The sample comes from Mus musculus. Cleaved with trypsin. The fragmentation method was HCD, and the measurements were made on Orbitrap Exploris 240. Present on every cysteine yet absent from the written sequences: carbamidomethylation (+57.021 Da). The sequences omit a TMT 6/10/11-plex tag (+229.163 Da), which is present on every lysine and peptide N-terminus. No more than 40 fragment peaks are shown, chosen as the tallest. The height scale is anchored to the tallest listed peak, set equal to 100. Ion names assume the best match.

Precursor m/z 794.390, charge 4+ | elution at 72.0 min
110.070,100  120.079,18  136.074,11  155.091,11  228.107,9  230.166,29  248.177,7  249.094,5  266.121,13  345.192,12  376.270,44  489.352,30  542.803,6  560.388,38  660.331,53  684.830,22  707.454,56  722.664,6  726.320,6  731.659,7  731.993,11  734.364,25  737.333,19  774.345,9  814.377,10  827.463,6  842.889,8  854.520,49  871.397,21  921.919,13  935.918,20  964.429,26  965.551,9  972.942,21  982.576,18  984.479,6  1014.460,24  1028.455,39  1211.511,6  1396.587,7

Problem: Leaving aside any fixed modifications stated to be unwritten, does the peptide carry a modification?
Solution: None.

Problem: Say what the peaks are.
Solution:
376.270: y(1) +K
489.352: y(2) +I
560.388: y(3) +A
707.454: y(4) +F
854.520: y(5) +F
982.576: y(6) +Q
345.192: b(1) +D
660.331: b(4) +VTD
684.830: b(10)^2+
734.364: b(11)^2+ +V
814.377: b(12)^2+ +C
842.889: b(13)^2+ +G
871.397: b(14)^2+ +G
935.918: b(15)^2+ +E
964.429: b(16)^2+ +G
1028.455: b(17)^2+ +Q
731.659: b(18)^3+ +H
774.345: b(19)^3+ +Q
965.551: y(6)-NH3
984.479: b(7)-NH3
266.121: internal-QH
110.070: immonium H
120.079: immonium F
136.074: immonium Y
230.166: tag ion
731.993: b(18)^3+ isotope

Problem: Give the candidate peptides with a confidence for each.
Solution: DVTDNRAFGYVCGGEGQHQFFAIK [firm, 99%]

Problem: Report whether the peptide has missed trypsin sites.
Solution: Uncut after R6; total 1.